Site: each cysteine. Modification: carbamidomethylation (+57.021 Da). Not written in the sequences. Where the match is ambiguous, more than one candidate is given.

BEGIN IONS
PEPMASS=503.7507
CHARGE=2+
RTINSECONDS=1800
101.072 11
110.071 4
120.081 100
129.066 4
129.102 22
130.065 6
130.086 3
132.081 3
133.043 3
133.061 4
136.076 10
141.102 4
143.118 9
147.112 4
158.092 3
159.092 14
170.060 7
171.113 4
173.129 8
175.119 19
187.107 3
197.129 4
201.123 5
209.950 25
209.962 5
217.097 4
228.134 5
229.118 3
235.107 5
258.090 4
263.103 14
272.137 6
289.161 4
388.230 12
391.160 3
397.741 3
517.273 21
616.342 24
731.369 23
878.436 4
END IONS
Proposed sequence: GAFDVEVNR
Confidence: confident
Modified residues: none
Formula: C43H67N13O15
Calculated monoisotopic mass: 1005.4880 Da
Explained intensity: 62%
Cleavages seen: 7 of 8
Stretches of unproven order: G1-A2
What each peak is: 101.072 [a2], 120.081 [F immonium], 129.066 [b2], 158.092 [y1-NH3], 175.119 [y1], 201.123 [internal-VE-CO], 229.118 [internal-VE], 235.107 [internal-FD-CO], 263.103 [internal-FD], 272.137 [y2-NH3], 289.161 [y2], 388.230 [y3], 391.160 [b4], 517.273 [y4], 616.342 [y5], 731.369 [y6], 878.436 [y7]

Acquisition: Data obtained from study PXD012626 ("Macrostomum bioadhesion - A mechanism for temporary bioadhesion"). Origin (species): Macrostomum lignano. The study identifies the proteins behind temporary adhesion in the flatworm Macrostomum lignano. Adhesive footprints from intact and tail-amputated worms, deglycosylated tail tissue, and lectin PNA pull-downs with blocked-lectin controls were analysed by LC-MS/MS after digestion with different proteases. The sample: strain: DV1. Protein cleavage by trypsin. Precursors were fragmented using HCD; instrument: Q Exactive.